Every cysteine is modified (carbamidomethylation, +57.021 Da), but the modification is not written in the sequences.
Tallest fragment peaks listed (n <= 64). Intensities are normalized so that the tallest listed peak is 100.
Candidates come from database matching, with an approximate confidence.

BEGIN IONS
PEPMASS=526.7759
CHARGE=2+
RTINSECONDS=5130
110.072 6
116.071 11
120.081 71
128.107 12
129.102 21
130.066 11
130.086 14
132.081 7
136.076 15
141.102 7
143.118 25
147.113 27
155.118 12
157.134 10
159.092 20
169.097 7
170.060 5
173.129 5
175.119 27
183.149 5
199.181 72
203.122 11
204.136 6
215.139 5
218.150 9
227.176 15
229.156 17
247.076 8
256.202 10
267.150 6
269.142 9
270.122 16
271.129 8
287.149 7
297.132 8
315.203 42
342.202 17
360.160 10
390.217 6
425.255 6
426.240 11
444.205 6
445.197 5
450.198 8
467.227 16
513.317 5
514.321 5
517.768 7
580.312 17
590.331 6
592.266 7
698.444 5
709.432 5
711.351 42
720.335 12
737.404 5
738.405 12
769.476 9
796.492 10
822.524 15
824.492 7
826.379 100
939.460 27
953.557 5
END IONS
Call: LLDMLYER
Posterior probability: 99%
Other possibilities: none in contention
Formula: C47H77N11O14S
Mass error: +0.0 ppm
Explained intensity: 39%
Cleavages seen: 6 of 7
Fragment ions:
175.119: y1
467.227: y3
580.312: y4
711.351: y5
826.379: y6
939.460: y7
227.176: b2
342.202: b3
450.198: y3-17
199.181: a2
517.768: p-18^2
360.160: internal LDM
136.076: immonium Y

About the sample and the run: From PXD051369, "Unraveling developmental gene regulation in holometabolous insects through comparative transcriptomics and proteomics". The sample derives from Bombyx mori. Recorded for this sample: material: whole animal; time: pupa, day 3 post-pupation; stage: pupa. The peptides result from digestion with trypsin. Acquisition details: instrument Orbitrap Exploris 480, fragmentation HCD.